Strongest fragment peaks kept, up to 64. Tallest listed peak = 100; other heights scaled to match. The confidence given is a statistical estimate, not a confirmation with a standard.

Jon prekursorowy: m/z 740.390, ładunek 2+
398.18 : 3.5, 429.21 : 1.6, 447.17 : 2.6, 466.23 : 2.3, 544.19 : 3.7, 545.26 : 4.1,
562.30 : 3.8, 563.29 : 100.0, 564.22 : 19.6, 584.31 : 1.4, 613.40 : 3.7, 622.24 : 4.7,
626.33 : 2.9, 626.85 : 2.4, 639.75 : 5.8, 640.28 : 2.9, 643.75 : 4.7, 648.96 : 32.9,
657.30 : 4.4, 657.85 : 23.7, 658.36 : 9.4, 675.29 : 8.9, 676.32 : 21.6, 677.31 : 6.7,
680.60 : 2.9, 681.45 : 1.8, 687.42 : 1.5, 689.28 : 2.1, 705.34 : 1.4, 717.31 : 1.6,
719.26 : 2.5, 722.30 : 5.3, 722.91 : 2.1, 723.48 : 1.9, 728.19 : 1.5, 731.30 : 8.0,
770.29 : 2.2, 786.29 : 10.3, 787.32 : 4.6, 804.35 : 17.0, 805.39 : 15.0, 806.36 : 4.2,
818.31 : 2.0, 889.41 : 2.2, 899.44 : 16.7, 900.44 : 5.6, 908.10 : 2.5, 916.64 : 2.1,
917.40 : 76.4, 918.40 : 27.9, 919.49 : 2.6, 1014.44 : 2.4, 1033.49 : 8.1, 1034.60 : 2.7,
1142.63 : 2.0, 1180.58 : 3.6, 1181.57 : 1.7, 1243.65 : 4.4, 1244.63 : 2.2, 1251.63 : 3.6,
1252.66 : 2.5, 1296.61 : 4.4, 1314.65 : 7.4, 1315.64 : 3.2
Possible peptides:
#1 EVAFDLEIPKTAF - 0.99
Modifications: none; Theoretical neutral mass: 1478.7657 Da; Cleavages seen: 11 of 12; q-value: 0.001; Neutral mass: 1478.765 Da; Specificity: one end was not made by the enzyme
Matched peaks:
m/z 466.23: y4
m/z 563.29: y5
m/z 676.32: y6
m/z 805.39: y7
m/z 1033.49: y9
m/z 1180.58: y10
m/z 1251.63: y11
m/z 626.33: y11(2+)
m/z 447.17: b4
m/z 562.30: b5
m/z 675.29: b6
m/z 804.35: b7
m/z 917.40: b8
m/z 1014.44: b9
m/z 1142.63: b10
m/z 1243.65: b11
m/z 1314.65: b12
m/z 657.85: b12(2+)
m/z 545.26: y5-H2O
m/z 658.36: y6-H2O
m/z 429.21: b4-H2O
m/z 544.19: b5-H2O
m/z 657.30: b6-H2O
m/z 786.29: b7-H2O
m/z 899.44: b8-H2O
m/z 1296.61: b12-H2O
m/z 648.96: b12-H2O(2+)
m/z 889.41: a8
m/z 731.30: parent-H2O(2+)
m/z 564.22: y5 M+1
m/z 677.31: y6 M+1
m/z 806.36: y7 M+1
m/z 1034.60: y9 M+1
m/z 1181.57: y10 M+1
m/z 1244.63: b11 M+1
m/z 1252.66: y11 M+1
m/z 1315.64: b12 M+1

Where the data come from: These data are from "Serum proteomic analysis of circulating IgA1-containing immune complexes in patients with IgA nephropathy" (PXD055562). Organism: Homo sapiens. The sample: material: blood serum; extract: monomeric IgA1 fraction. Protein cleavage by trypsin. The experiment used LTQ Orbitrap Velos as its mass spectrometer. MS2 resolution: low (0.5 m/z tolerance).